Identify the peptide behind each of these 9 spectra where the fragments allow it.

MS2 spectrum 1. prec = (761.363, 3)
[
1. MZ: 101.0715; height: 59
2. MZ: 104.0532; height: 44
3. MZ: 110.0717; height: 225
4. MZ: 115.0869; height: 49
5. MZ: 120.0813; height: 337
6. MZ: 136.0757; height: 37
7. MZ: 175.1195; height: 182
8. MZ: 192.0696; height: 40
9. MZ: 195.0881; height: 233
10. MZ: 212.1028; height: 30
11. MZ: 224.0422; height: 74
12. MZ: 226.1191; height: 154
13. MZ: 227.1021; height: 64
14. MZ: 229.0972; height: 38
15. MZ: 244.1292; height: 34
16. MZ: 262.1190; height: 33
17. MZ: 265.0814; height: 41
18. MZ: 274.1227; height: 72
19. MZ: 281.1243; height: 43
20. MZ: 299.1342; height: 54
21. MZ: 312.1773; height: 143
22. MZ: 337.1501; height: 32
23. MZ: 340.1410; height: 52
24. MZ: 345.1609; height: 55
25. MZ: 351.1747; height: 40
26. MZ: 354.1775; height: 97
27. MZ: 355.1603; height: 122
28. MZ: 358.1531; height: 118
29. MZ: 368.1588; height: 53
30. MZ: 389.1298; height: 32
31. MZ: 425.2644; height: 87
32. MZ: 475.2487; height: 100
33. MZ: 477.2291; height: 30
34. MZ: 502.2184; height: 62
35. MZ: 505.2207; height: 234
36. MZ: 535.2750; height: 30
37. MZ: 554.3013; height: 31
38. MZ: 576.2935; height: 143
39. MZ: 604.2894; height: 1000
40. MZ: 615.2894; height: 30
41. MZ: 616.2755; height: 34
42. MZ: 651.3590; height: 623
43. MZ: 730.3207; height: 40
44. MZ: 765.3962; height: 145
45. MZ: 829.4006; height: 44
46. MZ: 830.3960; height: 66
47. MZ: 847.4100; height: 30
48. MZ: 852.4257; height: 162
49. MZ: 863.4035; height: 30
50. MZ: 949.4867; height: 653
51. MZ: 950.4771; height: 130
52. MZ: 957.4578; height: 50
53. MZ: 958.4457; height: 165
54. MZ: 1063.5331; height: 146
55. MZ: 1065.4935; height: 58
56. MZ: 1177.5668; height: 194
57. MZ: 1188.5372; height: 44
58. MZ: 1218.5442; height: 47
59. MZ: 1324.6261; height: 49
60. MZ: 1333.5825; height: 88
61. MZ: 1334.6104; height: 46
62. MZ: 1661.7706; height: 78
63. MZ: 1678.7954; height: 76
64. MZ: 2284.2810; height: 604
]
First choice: HGYFVPQQ[Deamidated]FNNPSNPEIHR
Certainty: 0.80
Also possible: HGYFVPQ[Deamidated]QFNNPSNPEIHR (confidence 0.15)
The site of the modification is ambiguous.
Precursor neutral mass: 2281.067 Da
Peak assignments, assuming the first:
101.0715 → immonium Q
110.0717 → immonium H
120.0813 → immonium F
136.0757 → immonium Y
175.1195 → y1+
195.0881 → b2+
212.1028 → internal-NP
226.1191 → internal-PQ
227.1021 → internal-PE
262.1190 → internal-FN
281.1243 → internal-NPS-H2O
299.1342 → internal-NPS
312.1773 → y2+
340.1410 → b3-H2O+
351.1747 → b6++
355.1603 → internal-PQQ[Deamidated]
358.1531 → b3+
368.1588 → internal-GYF
425.2644 → y3+
475.2487 → y8++
477.2291 → a4+
505.2207 → b4+
554.3013 → y4+
576.2935 → a5+
604.2894 → b5+
616.2755 → internal-PQQ[Deamidated]FN
651.3590 → y5+
730.3207 → internal-PQQ[Deamidated]FNN
765.3962 → y6+
829.4006 → b7+
852.4257 → y7+
949.4867 → y8+
958.4457 → b8+
1063.5331 → y9+
1177.5668 → y10+
1324.6261 → y11+
1333.5825 → b11+
1661.7706 → y14-NH3+
1678.7954 → y14+

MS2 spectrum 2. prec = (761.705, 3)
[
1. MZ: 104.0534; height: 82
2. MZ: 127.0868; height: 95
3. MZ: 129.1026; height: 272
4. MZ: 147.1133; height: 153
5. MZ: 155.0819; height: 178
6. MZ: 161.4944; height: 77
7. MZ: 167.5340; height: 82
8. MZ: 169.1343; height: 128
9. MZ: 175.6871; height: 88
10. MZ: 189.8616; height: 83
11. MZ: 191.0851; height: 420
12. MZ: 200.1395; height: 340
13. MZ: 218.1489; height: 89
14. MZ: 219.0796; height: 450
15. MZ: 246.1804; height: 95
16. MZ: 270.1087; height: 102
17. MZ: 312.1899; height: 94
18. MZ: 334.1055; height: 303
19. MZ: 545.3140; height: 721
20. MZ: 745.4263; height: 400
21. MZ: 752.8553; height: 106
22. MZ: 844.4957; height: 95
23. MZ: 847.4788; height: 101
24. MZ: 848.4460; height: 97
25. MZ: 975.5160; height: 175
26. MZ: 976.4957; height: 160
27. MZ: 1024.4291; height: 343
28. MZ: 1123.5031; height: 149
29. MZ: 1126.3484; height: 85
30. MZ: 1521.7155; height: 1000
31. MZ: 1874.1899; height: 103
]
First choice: M[Oxidation]ADPTIVEEVMNAVSIPVMAK, carrying a sodium ion in place of a proton (+21.982 Da) at an undetermined site
Certainty: 0.40
Also possible: none found
Precursor neutral mass: 2282.093 Da
Peak assignments:
104.0534 → immonium M
129.1026 → y1-H2O+
147.1133 → y1+
155.0819 → b2-CH4SO+
191.0851 → a2+
200.1395 → y2-H2O+
218.1489 → y2+
219.0796 → b2+
270.1087 → b3-CH4SO+
312.1899 → internal-PTI
334.1055 → b3+
545.3140 → y5+
745.4263 → y7+
844.4957 → y8+
975.5160 → y18++
1024.4291 → b9+
1123.5031 → b10+
1521.7155 → y14-H2O+

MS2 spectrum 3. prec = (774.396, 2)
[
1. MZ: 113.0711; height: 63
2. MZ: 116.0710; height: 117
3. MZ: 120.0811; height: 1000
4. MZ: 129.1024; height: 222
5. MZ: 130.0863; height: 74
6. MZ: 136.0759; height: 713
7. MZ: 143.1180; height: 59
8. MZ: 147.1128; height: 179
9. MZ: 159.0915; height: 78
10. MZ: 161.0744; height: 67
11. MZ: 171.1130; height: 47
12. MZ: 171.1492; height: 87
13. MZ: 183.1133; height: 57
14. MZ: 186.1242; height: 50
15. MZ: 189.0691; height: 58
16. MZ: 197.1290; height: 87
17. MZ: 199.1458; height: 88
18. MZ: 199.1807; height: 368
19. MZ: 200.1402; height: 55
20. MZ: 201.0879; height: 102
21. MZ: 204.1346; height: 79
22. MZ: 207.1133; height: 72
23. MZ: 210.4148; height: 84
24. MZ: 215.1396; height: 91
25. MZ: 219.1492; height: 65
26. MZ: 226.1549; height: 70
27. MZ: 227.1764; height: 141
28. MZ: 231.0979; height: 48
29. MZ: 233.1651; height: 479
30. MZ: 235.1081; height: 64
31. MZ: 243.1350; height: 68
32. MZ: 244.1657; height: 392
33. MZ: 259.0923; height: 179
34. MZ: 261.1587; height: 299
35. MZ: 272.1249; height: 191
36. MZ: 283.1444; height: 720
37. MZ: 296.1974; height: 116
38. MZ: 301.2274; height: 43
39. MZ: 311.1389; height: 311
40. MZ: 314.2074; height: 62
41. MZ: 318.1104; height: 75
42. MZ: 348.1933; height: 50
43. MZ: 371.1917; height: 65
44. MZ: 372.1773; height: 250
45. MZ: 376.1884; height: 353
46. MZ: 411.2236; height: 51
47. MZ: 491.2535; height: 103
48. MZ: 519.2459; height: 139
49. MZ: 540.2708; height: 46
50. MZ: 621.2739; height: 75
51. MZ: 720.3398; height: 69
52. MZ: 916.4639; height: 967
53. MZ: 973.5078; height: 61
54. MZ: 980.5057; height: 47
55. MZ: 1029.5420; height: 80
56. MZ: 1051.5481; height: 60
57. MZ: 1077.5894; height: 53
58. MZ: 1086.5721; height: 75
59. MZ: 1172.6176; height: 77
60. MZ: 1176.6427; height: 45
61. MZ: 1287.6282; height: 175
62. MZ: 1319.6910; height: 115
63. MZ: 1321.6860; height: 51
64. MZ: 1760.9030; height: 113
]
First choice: FLDE[Methyl]LPVVDETEK
Certainty: 0.90
Also possible: none found
Calculated monoisotopic mass: 1546.7767 Da | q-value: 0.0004 | Precursor neutral mass: 1546.777 Da | Order not shown by the fragments: F1-L2, P6-V7, D9-E12
Peak assignments:
120.0811 → immonium F
129.1024 → y1-H2O+
130.0863 → y1-NH3+
147.1128 → y1+
233.1651 → a2+
261.1587 → b2+
296.1974 → internal-PVV
348.1933 → a3+
372.1773 → internal-LDE[Methyl]
376.1884 → b3+
411.2236 → internal-PVVD
491.2535 → a4+
519.2459 → b4+
540.2708 → internal-PVVDE
621.2739 → y5+
720.3398 → y6+
916.4639 → y8+
1029.5420 → y9+
1172.6176 → y10+
1287.6282 → y11+

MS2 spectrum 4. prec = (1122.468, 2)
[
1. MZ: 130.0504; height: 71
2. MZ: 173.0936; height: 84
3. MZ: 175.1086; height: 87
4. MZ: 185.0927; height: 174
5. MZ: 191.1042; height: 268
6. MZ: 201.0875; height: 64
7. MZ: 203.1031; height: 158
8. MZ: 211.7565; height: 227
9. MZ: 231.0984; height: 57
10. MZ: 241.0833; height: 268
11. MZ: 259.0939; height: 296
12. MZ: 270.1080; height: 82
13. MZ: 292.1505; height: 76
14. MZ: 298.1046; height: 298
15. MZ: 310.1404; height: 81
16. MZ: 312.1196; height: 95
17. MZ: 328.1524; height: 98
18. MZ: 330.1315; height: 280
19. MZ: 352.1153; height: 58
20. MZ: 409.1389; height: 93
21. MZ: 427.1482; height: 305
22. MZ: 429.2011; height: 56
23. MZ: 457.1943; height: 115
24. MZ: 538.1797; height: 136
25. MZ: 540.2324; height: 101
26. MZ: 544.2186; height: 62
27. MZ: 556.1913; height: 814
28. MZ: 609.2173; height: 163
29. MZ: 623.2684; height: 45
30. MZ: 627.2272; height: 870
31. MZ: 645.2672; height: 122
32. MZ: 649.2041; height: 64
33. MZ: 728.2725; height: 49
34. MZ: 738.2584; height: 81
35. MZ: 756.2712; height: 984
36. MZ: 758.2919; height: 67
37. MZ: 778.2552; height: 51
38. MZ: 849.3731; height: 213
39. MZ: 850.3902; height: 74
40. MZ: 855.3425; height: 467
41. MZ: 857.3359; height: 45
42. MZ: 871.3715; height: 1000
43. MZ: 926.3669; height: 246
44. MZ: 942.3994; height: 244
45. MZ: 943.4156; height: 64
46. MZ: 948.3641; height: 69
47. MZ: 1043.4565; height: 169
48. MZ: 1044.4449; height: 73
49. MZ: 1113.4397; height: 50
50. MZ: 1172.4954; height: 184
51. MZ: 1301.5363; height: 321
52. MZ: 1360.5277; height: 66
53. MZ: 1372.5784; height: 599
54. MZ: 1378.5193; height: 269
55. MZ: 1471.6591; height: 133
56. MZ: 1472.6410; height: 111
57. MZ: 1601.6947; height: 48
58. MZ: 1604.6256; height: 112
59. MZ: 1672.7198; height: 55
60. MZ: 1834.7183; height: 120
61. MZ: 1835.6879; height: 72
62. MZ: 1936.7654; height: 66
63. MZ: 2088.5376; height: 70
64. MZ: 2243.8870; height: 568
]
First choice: QGEEEAEVAEETAPETETTTA and a sodium ion in place of a proton (+21.982 Da), position not fixed by the fragments
Certainty: 0.90
Also possible: none found
Precursor neutral mass: 2242.921 Da
Peak assignments:
173.0936 → y2-H2O+
175.1086 → internal-TT-CO
185.0927 → internal-TT-H2O
191.1042 → y2+
201.0875 → internal-EA
203.1031 → internal-TT
231.0984 → internal-ET
241.0833 → internal-EE-H2O
259.0939 → internal-EE
292.1505 → y3+
298.1046 → b3-NH3+
310.1404 → internal-PET-H2O
312.1196 → internal-EEA-H2O
328.1524 → internal-PET
330.1315 → internal-EEA
427.1482 → b4-NH3+
429.2011 → internal-EAEV
544.2186 → y5+
556.1913 → b5-NH3+
627.2272 → b6-NH3+
645.2672 → y6+
756.2712 → b7-NH3+
855.3425 → b8-NH3+
871.3715 → y8+
926.3669 → b9-NH3+
942.3994 → y9+
943.4156 → b9+
1043.4565 → y10+
1172.4954 → y11+
1301.5363 → y12+
1372.5784 → y13+
1471.6591 → y14+
1834.7183 → b17-NH3+

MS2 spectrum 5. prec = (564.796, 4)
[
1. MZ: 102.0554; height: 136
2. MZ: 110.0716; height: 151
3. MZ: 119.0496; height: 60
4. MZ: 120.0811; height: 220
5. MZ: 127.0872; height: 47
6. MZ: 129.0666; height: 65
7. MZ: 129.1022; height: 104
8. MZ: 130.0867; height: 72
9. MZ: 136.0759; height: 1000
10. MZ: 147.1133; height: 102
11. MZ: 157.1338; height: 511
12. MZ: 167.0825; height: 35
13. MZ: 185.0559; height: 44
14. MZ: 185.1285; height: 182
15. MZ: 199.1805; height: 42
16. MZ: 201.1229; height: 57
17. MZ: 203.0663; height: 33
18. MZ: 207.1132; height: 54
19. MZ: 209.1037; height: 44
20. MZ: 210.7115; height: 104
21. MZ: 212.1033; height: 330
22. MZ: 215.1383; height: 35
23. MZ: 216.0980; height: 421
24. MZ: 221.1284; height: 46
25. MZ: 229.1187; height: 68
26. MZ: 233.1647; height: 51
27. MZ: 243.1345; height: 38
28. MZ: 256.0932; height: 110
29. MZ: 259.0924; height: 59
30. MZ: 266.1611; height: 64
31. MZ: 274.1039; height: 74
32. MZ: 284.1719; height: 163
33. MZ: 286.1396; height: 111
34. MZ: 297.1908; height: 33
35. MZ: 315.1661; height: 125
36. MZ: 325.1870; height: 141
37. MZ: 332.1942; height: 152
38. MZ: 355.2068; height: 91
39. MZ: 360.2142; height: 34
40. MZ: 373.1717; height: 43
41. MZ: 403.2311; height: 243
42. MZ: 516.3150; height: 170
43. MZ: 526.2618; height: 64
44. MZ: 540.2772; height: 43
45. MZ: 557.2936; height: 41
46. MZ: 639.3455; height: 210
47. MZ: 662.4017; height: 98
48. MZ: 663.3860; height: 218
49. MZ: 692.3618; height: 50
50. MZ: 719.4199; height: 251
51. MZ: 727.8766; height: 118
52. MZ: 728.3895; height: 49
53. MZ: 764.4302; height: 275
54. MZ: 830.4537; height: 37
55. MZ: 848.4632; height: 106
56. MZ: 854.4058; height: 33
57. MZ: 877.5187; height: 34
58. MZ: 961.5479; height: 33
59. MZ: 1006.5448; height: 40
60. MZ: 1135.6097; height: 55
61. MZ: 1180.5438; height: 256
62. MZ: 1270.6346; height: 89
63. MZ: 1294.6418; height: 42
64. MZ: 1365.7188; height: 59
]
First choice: TNVPNIYAIGDIIEGPPLAHK, carrying an aluminium ion in place of three protons (+23.958 Da) at an undetermined site
Certainty: 0.90
Also possible: none found
Precursor neutral mass: 2255.155 Da
Peak assignments:
102.0554 → immonium E
110.0716 → immonium H
129.1022 → y1-H2O+
130.0867 → y1-NH3+
136.0759 → immonium Y
147.1133 → y1+
157.1338 → internal-AI-CO
185.1285 → internal-AI
209.1037 → internal-AH
212.1033 → internal-PN
215.1383 → internal-IE-CO
216.0980 → b2+
243.1345 → internal-IE
266.1611 → y2-H2O+
284.1719 → y2+
315.1661 → b3+
325.1870 → internal-PNI
355.2068 → y3+
360.2142 → y7++
526.2618 → b5+
639.3455 → b6+
662.4017 → y6+
692.3618 → y13++
719.4199 → y7+
727.8766 → y14++
830.4537 → y8-H2O+
848.4632 → y8+
961.5479 → y9+
1270.6346 → y12+
1365.7188 → y13-H2O+

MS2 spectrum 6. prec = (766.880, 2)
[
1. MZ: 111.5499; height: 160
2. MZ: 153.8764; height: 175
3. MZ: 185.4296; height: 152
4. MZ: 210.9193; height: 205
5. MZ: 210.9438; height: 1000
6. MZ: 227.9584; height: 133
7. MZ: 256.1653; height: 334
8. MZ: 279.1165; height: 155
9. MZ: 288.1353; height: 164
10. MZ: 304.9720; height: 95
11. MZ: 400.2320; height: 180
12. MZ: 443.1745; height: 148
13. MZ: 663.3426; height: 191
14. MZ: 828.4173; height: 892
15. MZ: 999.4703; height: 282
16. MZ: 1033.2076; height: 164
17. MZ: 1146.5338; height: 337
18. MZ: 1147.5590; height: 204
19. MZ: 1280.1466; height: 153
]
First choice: VGVMFGNPE[Methyl]TTPGGR
Certainty: 0.20
Also possible: VGVMFGNPETTPGGR[Methyl] (confidence 0.15)
The site of the modification is ambiguous.
Precursor neutral mass: 1531.745 Da
Peak assignments, assuming the first:
256.1653 → b3+
279.1165 → internal-MF
288.1353 → internal-GVM
828.4173 → y8+
999.4703 → y10+
1146.5338 → y11+
1147.5590 → b11+

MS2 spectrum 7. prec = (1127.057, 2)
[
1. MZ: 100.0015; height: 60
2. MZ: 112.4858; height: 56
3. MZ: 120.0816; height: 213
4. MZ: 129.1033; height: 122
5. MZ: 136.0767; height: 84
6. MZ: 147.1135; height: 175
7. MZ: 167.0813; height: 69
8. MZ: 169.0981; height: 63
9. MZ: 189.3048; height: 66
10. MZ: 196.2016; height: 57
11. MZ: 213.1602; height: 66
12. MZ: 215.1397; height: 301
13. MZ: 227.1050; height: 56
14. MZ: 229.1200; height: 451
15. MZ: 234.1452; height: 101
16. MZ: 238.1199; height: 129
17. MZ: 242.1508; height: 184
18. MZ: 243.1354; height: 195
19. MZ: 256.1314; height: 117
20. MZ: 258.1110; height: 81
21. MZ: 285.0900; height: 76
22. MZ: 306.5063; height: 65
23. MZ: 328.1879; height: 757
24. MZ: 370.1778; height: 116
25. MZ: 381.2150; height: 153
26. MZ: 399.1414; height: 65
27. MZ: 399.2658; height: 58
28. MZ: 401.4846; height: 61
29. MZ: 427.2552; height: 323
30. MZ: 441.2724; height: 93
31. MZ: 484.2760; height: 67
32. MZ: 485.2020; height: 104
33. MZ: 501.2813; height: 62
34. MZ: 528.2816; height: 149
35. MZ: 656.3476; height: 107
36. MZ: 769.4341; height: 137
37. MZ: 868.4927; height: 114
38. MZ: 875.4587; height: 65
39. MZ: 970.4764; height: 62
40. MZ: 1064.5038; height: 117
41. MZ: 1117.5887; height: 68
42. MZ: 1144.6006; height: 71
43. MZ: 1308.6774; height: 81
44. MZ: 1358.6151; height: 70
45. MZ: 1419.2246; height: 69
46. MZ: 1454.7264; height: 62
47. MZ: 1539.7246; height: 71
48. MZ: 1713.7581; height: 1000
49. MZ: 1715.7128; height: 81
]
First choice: ELAPSANDFYEFVIQFFSK as its M+1 isotope
Certainty: 0.85
Also possible: ELAPSAN[Deamidated]DFYEFVIQFFSK (confidence 0.05)
Deamidation and a 13C precursor both add about 1 Da.
Calculated monoisotopic mass: 2251.0837 Da | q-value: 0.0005 | Precursor neutral mass: 2252.099 Da (M+1 peak) | Order not shown by the fragments: E1-L2, A3-D8, F9-Y10, E11-F12
Peak assignments, assuming the first:
120.0816 → immonium F
129.1033 → y1-H2O+
136.0767 → immonium Y
147.1135 → y1+
215.1397 → a2+
234.1452 → y2+
238.1199 → internal-APS-H2O
243.1354 → b2+
256.1314 → internal-APS
381.2150 → y3+
485.2020 → internal-PSAND
528.2816 → y4+
656.3476 → y5+
769.4341 → y6+
868.4927 → y7+
1144.6006 → y9+
1454.7264 → y11+

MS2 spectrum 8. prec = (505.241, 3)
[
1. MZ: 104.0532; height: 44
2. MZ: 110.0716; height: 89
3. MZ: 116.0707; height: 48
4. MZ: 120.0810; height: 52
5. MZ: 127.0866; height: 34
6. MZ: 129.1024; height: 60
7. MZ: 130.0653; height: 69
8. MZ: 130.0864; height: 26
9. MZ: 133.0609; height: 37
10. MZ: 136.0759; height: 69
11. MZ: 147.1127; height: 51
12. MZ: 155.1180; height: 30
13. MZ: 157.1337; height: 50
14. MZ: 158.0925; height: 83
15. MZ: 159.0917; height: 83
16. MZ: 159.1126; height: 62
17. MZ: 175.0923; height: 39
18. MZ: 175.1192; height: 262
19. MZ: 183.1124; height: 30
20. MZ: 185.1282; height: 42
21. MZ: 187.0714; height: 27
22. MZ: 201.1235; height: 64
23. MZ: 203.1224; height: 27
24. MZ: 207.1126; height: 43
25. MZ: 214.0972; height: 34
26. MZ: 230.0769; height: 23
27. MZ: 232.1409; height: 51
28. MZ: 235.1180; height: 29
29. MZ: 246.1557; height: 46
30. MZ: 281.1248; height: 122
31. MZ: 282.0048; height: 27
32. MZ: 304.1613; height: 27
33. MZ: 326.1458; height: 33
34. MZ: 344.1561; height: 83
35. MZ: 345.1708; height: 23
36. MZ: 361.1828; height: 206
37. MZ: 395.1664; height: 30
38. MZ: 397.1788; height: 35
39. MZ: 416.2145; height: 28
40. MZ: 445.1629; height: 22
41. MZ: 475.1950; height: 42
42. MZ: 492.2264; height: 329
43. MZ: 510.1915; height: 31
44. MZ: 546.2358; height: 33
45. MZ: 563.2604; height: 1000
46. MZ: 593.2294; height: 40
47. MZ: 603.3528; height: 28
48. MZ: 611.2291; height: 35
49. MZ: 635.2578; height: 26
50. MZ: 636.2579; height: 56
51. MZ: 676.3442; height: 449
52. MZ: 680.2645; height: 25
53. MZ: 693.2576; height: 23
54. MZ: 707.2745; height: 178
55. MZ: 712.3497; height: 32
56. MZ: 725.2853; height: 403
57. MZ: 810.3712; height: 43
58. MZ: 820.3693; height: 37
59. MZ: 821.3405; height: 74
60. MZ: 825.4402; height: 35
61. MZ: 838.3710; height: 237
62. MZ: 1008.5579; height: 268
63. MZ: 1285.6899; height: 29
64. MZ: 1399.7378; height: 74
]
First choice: E[Methyl]HNDTNILAMGER
Certainty: 0.90
Also possible: none found
Calculated monoisotopic mass: 1512.6991 Da | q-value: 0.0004 | Precursor neutral mass: 1512.701 Da | Order not shown by the fragments: E1-H2, T5-N6
Peak assignments:
104.0532 → immonium M
110.0716 → immonium H
116.0707 → a1+
157.1337 → internal-LA-CO
158.0925 → y1-NH3+
175.1192 → y1+
185.1282 → internal-LA
187.0714 → internal-GE
230.0769 → internal-ND
281.1248 → b2+
304.1613 → y2+
344.1561 → y3-NH3+
361.1828 → y3+
395.1664 → b3+
475.1950 → y4-NH3+
492.2264 → y4+
510.1915 → b4+
546.2358 → y5-NH3+
563.2604 → y5+
593.2294 → b5-H2O+
676.3442 → y6+
707.2745 → b6-H2O+
725.2853 → b6+
810.3712 → a7+
821.3405 → b7-NH3+
838.3710 → b7+

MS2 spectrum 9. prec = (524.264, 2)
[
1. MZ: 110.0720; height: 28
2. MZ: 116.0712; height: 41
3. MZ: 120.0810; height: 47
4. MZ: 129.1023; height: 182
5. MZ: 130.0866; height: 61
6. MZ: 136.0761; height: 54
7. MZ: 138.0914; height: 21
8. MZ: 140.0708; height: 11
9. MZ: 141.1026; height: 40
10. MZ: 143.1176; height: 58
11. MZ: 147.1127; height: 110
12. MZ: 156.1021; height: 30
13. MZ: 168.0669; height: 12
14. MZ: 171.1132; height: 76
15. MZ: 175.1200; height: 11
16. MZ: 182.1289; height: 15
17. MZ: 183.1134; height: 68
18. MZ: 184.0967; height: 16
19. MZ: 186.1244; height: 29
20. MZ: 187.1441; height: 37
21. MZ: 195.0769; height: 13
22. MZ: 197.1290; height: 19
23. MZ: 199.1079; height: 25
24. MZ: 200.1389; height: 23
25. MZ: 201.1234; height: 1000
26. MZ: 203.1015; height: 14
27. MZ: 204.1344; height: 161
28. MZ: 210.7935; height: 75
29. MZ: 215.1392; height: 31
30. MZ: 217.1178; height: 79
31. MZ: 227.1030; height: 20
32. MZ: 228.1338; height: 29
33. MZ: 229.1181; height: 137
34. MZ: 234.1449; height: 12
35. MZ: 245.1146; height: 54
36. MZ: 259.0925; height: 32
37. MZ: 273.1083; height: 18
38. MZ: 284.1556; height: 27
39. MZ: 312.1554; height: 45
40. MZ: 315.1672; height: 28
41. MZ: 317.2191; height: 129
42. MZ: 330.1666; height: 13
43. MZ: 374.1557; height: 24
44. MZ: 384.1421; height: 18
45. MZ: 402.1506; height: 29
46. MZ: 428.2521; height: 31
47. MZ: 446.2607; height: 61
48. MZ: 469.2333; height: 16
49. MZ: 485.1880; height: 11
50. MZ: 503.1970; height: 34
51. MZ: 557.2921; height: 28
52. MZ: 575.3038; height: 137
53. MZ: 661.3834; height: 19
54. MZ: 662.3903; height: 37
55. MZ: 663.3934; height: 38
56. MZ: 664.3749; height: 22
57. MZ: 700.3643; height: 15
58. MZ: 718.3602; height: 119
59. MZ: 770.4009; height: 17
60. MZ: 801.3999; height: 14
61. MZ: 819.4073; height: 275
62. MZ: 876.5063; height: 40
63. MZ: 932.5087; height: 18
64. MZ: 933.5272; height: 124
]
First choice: DLTE[Methyl]EELGK
Certainty: 0.90
Also possible: none found
Calculated monoisotopic mass: 1046.5132 Da | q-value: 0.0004 | Precursor neutral mass: 1046.513 Da | Order not shown by the fragments: D1-L2
Peak assignments:
129.1023 → y1-H2O+
130.0866 → y1-NH3+
143.1176 → internal-LG-CO
147.1127 → y1+
171.1132 → internal-LG
186.1244 → y2-H2O+
187.1441 → internal-LT-CO
197.1290 → internal-LT-H2O
201.1234 → a2+
204.1344 → y2+
215.1392 → internal-LT
217.1178 → internal-TE[Methyl]-CO
227.1030 → internal-TE[Methyl]-H2O
229.1181 → b2+
245.1146 → internal-TE[Methyl]
259.0925 → internal-EE
273.1083 → internal-E[Methyl]E
312.1554 → b3-H2O+
317.2191 → y3+
330.1666 → b3+
374.1557 → internal-TE[Methyl]E
384.1421 → internal-E[Methyl]EE-H2O
402.1506 → internal-E[Methyl]EE
428.2521 → y4-H2O+
446.2607 → y4+
503.1970 → internal-TE[Methyl]EE
557.2921 → y5-H2O+
575.3038 → y5+
718.3602 → y6+
801.3999 → y7-H2O+
819.4073 → y7+

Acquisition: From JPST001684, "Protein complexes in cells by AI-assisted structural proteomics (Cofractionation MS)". Sampled organism(s): Bacillus subtilis subsp. subtilis str. 168. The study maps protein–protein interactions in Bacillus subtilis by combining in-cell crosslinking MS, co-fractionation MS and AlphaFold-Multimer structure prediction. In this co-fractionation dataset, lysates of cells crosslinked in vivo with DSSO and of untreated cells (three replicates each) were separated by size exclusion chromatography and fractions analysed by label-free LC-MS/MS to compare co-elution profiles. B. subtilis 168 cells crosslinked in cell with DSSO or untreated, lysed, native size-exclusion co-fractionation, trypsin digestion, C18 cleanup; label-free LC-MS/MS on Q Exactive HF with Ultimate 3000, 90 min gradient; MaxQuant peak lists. Proteins were cut into peptides with trypsin.